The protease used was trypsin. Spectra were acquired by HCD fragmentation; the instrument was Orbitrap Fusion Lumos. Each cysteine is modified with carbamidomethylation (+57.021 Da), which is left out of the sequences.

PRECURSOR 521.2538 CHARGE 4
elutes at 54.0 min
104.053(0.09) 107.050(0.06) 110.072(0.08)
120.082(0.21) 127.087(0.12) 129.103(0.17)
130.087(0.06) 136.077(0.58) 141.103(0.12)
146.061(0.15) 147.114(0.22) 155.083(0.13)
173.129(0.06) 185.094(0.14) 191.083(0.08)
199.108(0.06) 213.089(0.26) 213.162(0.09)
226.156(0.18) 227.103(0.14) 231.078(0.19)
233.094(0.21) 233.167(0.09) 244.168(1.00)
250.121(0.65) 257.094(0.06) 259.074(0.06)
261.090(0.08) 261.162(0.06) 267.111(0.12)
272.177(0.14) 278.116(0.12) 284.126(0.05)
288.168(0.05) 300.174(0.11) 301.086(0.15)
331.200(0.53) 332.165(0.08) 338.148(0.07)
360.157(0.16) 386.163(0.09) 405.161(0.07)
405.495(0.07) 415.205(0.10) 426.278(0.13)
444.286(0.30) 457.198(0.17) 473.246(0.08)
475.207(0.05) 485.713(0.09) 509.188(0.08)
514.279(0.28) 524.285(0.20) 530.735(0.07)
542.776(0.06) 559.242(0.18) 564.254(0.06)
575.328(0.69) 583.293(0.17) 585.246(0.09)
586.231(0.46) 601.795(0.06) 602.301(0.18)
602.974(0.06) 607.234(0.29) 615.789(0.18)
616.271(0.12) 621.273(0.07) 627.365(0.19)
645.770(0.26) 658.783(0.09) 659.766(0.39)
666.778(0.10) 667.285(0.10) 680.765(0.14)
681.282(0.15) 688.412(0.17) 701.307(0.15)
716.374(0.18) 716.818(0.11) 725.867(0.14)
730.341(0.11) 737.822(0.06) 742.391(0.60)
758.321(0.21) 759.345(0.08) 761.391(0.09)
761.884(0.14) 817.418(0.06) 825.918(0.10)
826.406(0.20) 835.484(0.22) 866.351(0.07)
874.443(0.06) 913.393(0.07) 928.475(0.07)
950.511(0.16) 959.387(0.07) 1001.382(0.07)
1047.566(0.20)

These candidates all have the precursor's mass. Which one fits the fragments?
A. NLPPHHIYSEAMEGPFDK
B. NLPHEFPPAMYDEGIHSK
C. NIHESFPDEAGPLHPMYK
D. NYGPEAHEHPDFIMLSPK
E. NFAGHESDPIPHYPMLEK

Choice D, NYGPEAHEHPDFIMLSPK. Count of matched b and y ions: 1 for A, 1 for B, 1 for C, 17 for D and 1 for E.

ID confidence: 99%
Fragment assignments: {"y2": 244.168, "y5": 575.328, "a2": 250.121, "immonium Y": 136.077, "y3": 331.200, "y4": 444.286, "y7": 835.484, "y1": 147.114, "immonium F": 120.082, "y9": 1047.566, "y9²⁺": 524.285, "y2-H2O": 226.156, "y16³⁺": 602.301, "y6": 688.412, "y1-H2O": 129.103, "y15³⁺": 583.293, "int(PDF)": 360.157, "y8": 950.511, "int(PEAHEH)": 701.307, "y12²⁺": 725.867, "y4-H2O": 426.278, "b2": 278.116, "y13²⁺": 761.391, "immonium M": 104.053, "int(MLS)": 332.165, "b2-NH3": 261.090, "int(PDFI)": 473.246, "immonium H": 110.072, "int(EAH)": 338.148, "y1-NH3": 130.087, "y15²⁺": 874.443, "y5²⁺": 288.168, "int(AHEH)": 475.207, "int(GPE)": 284.126}
Probably co-isolated: LWDIGGQPR, 2+, precursor 521.28. Ions: b2 300.174, b3 415.205, y5 514.279, y6 627.365, y7 742.391, y8 928.475